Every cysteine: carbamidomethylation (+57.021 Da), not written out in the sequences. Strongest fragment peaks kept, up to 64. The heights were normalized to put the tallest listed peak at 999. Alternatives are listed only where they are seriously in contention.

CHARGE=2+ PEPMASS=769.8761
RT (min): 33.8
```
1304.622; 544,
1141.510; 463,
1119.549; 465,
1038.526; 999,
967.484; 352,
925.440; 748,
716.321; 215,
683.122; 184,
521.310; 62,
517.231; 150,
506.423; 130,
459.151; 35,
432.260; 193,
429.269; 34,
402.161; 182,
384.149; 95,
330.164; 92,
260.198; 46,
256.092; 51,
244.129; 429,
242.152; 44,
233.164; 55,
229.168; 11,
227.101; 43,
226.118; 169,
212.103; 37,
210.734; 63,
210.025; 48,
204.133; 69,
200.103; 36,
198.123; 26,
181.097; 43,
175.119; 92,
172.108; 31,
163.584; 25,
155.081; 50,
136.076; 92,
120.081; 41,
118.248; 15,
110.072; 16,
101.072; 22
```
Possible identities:
  DGTQVLSGSFDGTVR (90%)
Modifications: none
Chemical formula: C64H103N19O25
Monoisotopic mass: 1537.7372 Da
Explained intensity: 37%
Protein: WD40 repeat-containing protein SMU1 (CHLRE_01g020400v5, A8HPU4)
Position in protein: 318-332
Order taken from the database: D1-Q4, S7-D11, G12-V14
Peak labels:
  175.119 y1
  432.260 y4
  925.440 y9
  1038.526 y10
  402.161 b4
  256.092 b3-H2O
  384.149 b4-H2O
  101.072 Imm-Q
  120.081 Imm-F

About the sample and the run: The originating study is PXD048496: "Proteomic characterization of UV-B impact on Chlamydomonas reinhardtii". Species of origin: Chlamydomonas reinhardtii. Proteins were subjected to digestion with trypsin. Recorded on Q Exactive HF.